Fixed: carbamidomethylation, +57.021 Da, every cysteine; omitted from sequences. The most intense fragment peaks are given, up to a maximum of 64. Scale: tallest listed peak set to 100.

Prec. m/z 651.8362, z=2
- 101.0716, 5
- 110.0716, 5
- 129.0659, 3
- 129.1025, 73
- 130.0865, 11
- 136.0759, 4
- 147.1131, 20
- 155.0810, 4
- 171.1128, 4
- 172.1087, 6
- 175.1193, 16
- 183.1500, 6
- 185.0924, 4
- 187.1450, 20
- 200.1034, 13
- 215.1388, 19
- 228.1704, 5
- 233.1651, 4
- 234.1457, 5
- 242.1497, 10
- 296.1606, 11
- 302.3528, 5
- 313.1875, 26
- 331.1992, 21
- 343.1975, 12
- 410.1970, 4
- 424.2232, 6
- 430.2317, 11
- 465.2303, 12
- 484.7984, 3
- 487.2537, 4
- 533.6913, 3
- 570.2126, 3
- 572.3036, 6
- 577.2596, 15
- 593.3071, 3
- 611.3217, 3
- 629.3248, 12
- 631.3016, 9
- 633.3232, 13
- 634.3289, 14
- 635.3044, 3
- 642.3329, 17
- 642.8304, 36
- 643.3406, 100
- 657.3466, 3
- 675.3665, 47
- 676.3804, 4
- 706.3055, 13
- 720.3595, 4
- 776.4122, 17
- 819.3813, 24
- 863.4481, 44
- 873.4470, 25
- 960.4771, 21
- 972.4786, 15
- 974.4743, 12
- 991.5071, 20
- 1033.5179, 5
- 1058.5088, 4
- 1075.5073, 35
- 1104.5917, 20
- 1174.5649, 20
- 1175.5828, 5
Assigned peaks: y1 +K (147.1131); y2 +S (234.1457); y3 +P (331.1992); y6 +PGS (572.3036); y7 +G (629.3248); y9 +PF (873.4470); y10 +S (960.4771); y11 +D (1075.5073); y12 +V (1174.5649); b2 +KV (228.1704); b3 +D (343.1975); b4 +S (430.2317); b10 (972.4786); y1-H2O (129.1025); y1-NH3 (130.0865); y3-H2O (313.1875); y7-H2O (611.3217); parent-H2O++ (642.8304)
Rank 1: KVDSPFGPGSPSK - 99%
Modified residues: none
Chemical formula: C58H91N15O19
Explained intensity: 39%
Bond coverage: 9 of 12
Protein match: 5'-AMP-activated protein kinase subunit gamma-2 (PRKAG2, Q9UGJ0)
Order taken from the database: P5-F6, P8-S10

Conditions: The sample comes from Homo sapiens. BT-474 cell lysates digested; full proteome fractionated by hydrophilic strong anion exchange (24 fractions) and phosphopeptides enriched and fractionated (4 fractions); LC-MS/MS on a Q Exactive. Digestion of the proteins employed trypsin. Fragmentation | HCD.